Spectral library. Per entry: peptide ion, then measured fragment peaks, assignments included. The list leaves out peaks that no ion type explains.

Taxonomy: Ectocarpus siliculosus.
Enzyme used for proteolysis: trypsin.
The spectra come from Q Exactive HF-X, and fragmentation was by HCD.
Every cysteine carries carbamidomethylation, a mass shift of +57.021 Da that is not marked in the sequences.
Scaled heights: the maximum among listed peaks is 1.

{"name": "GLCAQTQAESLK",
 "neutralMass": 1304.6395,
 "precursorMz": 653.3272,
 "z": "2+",
 "peaks": {"101.071": [0.101, "Q immonium"], "129.102": [0.465, "y1-H2O"], "130.087": [0.127, "y1-NH3"], "133.043": [1.000, "C(cam) immonium"], "143.118": [0.610, "a2"], "147.113": [0.283, "y1"], "171.113": [0.269, "b2"], "331.144": [0.376, "b3"], "347.229": [0.240, "y3"], "360.133": [0.163, "int CAQ"], "402.179": [0.104, "b4"], "476.271": [0.121, "y4"], "547.310": [0.216, "y5"], "559.269": [0.130, "y10-H2O(2+)"], "568.279": [0.112, "y10(2+)"], "675.368": [0.150, "y6"], "776.415": [0.502, "y7"], "887.451": [0.183, "y8-NH3"], "904.473": [0.372, "y8"], "975.510": [0.453, "y9"], "1135.543": [0.196, "y10"]}}
Reliability: almost certain

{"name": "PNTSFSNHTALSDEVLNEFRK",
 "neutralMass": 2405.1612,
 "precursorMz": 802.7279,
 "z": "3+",
 "peaks": {"184.108": [0.248, "a2"], "212.103": [1.000, "b2"], "313.151": [0.373, "b3"], "403.729": [0.111, "y6(2+)"], "450.280": [0.237, "y3"], "484.715": [0.173, "b9-H2O(2+)"], "493.721": [0.150, "b9(2+)"], "520.234": [0.253, "b10-H2O(2+)"], "529.239": [0.260, "b10(2+)"], "579.329": [0.132, "y4"], "678.302": [0.121, "b13-NH3(2+)"], "686.806": [0.133, "b13(2+)"], "693.368": [0.670, "y5"], "742.324": [0.150, "b14-H2O(2+)"], "742.827": [0.158, "b14-NH3(2+)"], "751.330": [0.273, "b14(2+)"], "761.396": [0.143, "y13(2+)"], "797.054": [0.358, "prec-NH3(3+)"], "806.454": [0.741, "y6"], "905.522": [0.282, "y7"], "930.470": [0.239, "y16(2+)"], "1004.000": [0.229, "y17(2+)"], "1004.499": [0.317, "y17(2+) M+1"], "1034.561": [0.250, "y8"], "1047.518": [0.297, "y18(2+)"], "1057.476": [0.172, "b10"], "1089.028": [0.138, "y19-H2O(2+)"], "1089.531": [0.252, "y19-NH3(2+)"], "1098.040": [0.475, "y19(2+)"], "1146.551": [0.251, "y20-NH3(2+)"], "1149.589": [0.301, "y9"], "1155.072": [0.386, "y20(2+)"], "1236.622": [0.648, "y10"], "1349.705": [0.311, "y11"], "1420.747": [0.347, "y12"], "1521.781": [0.148, "y13"], "1522.777": [0.164, "y13 M+1"]}}
Reliability: almost certain

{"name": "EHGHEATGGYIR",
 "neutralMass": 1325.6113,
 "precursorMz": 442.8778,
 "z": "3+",
 "peaks": {"102.055": [0.492, "a1"], "110.072": [0.260, "H immonium"], "131.082": [0.396, "int TG-CO"], "136.076": [0.227, "Y immonium"], "158.092": [0.066, "y1-NH3"], "159.076": [0.243, "int TG"], "167.092": [0.115, "int HG-CO"], "173.092": [0.095, "int AT"], "175.119": [0.418, "y1"], "195.088": [0.228, "int HG"], "201.088": [0.074, "int EA"], "222.091": [0.146, "b4-H2O(2+)"], "231.098": [0.139, "b4(2+)"], "249.098": [0.199, "b2-H2O"], "267.109": [0.153, "b2"], "271.176": [0.092, "y2-NH3"], "278.115": [0.077, "int GGY"], "286.614": [0.564, "b5-H2O(2+)"], "288.203": [0.230, "y2"], "295.619": [0.280, "b5(2+)"], "306.119": [0.057, "b3-H2O"], "322.132": [0.332, "b6-H2O(2+)"], "324.129": [0.138, "b3"], "331.137": [0.124, "b6(2+)"], "372.657": [0.059, "b7-H2O(2+)"], "395.168": [0.064, "int GHEA"], "451.267": [0.123, "y3"], "461.187": [0.194, "b4"], "508.288": [0.328, "y4"], "521.757": [0.067, "y10-H2O(2+)"], "530.760": [0.078, "y10(2+)"], "565.309": [1.000, "y5"], "572.221": [0.213, "b5-H2O"], "643.258": [0.100, "b6-H2O"], "666.356": [0.644, "y6"], "737.395": [0.228, "y7"], "866.439": [0.093, "y8"]}}
Reliability: almost certain

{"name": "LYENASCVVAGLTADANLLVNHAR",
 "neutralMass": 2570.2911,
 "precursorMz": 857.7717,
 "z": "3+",
 "peaks": {"242.148": [0.166, "int AGL"], "244.092": [0.097, "int EN"], "246.155": [0.163, "y2"], "248.069": [0.102, "int SC"], "249.160": [1.000, "a2"], "277.155": [0.550, "b2"], "293.111": [0.132, "int YE"], "299.169": [0.100, "int ANL"], "315.130": [0.101, "int ENA"], "383.211": [0.156, "y3"], "406.195": [0.094, "b3"], "446.205": [0.097, "int SCVV"], "497.257": [0.431, "y4"], "520.233": [0.116, "b4"], "591.268": [0.157, "b5"], "596.327": [0.387, "y5"], "597.323": [0.117, "y11(2+)"], "647.835": [0.129, "y12(2+)"], "709.416": [0.393, "y6"], "732.890": [0.100, "y14(2+)"], "733.385": [0.139, "y14(2+) M+1"], "768.424": [0.280, "y15(2+)"], "817.951": [0.260, "y16(2+)"], "818.453": [0.297, "y16(2+) M+1"], "822.481": [0.137, "y7"], "936.542": [0.298, "y8"], "982.491": [0.101, "y19-NH3(2+)"], "991.025": [0.242, "y19(2+)"], "1007.576": [0.347, "y9"], "1122.597": [0.404, "y10"], "1193.642": [0.390, "y11"], "1294.688": [0.625, "y12"], "1464.795": [0.465, "y14"], "1535.830": [0.415, "y15"]}}
Reliability: almost certain